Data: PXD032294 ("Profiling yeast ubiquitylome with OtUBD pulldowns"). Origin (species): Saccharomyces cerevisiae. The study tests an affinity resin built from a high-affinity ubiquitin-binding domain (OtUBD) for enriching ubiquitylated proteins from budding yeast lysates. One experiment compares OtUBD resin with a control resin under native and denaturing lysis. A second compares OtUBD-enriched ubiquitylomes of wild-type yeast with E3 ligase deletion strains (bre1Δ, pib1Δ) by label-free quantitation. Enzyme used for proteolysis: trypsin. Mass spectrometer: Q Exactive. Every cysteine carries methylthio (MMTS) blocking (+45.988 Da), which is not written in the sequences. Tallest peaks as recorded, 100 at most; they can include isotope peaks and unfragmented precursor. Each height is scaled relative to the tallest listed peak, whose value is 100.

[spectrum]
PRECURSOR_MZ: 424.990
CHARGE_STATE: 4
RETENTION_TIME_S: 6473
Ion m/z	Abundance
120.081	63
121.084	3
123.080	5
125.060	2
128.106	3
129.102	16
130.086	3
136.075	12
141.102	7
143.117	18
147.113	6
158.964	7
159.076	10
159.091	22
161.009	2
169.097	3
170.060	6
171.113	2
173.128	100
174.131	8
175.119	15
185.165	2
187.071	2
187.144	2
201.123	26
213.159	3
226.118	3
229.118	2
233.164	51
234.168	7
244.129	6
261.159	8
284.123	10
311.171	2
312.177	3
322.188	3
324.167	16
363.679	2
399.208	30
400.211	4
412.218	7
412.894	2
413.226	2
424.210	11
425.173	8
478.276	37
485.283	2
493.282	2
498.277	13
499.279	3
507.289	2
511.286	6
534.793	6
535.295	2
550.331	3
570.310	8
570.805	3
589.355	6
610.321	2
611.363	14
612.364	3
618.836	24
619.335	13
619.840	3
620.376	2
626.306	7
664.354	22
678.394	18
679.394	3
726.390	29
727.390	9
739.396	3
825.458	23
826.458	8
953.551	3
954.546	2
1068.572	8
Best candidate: SLFIPADKVDLVSHR
Probability correct: 99%
Alternatives: none close
Modified residues: none; Monoisotopic mass: 1695.9308 Da; Share of listed intensity explained: 70%; Cleavages seen: 12 of 14; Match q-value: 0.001; Protein match: High-affinity glutamine permease (GNP1, P48813); Position in protein: 616-630; Taxon: Saccharomyces cerevisiae; Neutral mass: 1695.931 Da; Cleavage: one end was not made by the enzyme; Order not fixed by the main ion series: S1-L2, F3-I4
Peak assignments: 175.12 is y1, 312.18 is y2, 399.21 is y3, 498.28 is y4, 611.36 is y5, 726.39 is y6, 825.46 is y7, 953.55 is y8, 1068.57 is y9, 534.79 is y9^2, 570.31 is y10^2, 618.84 is y11^2, 412.89 is y11^3, 201.12 is b2, 610.32 is y11-NH3^2, 173.13 is a2, 141.10 is int(PA-CO), 159.08 is int(AD-CO), 169.10 is int(PA), 185.17 is int(LV-CO), 187.07 is int(AD), 213.16 is int(LV), 229.12 is int(DL), 233.16 is int(LF-CO), 244.13 is int(DK), 261.16 is int(LF), 284.12 is int(PAD), 324.17 is int(VSH), 412.22 is int(PADK), 511.29 is int(PADKV), 120.08 is F immonium, 121.08 is F immonium iso1, 174.13 is a2 iso1, 234.17 is int(LF-CO) iso1, 400.21 is y3 iso1, 413.23 is y11^3 iso1, 499.28 is y4 iso1, 535.30 is y9^2 iso1, 612.36 is y5 iso1, 619.34 is y11^2 iso1, 619.84 is y11^2 iso2, 727.39 is y6 iso1, 826.46 is y7 iso1, 954.55 is y8 iso1